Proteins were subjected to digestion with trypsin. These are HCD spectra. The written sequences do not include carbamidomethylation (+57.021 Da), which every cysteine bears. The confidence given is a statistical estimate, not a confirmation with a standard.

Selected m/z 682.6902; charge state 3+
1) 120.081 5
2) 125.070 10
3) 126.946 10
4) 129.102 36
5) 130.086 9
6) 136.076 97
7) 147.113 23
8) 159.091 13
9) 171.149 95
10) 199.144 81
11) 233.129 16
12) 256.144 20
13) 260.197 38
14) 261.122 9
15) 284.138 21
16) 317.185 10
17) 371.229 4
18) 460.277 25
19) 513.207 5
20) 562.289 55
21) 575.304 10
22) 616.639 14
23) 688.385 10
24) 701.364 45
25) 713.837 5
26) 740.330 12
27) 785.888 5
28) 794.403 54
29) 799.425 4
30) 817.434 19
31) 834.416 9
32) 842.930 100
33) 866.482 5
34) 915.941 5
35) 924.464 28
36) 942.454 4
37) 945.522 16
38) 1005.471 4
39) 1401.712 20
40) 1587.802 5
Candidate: VVYPWGGDNIKEIDAELK
Confidence: 99%
Modified residues: none
Formula: C94H144N22O29
Bonds covered: 11 of 17
Residues the ladder does not order: G6-I10, A15-E16
Ions assigned: 129.10: y_1-H2O, 130.09: y_1-NH3, 136.08: immonium Y, 147.11: y_1, 159.09: immonium W, 171.15: a_2, 199.14: b_2, 233.13: internal-YP-CO, 256.14: internal-PW-CO, 260.20: y_2, 261.12: internal-YP, 284.14: internal-PW, 371.23: y_3-H2O, 460.28: y_4, 513.21: internal-PWGGD, 562.29: y_15+++, 575.30: y_5, 616.64: y_16+++, 688.39: y_6, 701.36: y_13++, 785.89: y_14-NH3++, 794.40: y_14++, 799.43: y_7-H2O, 817.43: y_7, 834.42: y_15-NH3++, 842.93: y_15++, 915.94: y_16-NH3++, 924.46: y_16++, 945.52: y_8, 1401.71: y_13, 1587.80: y_14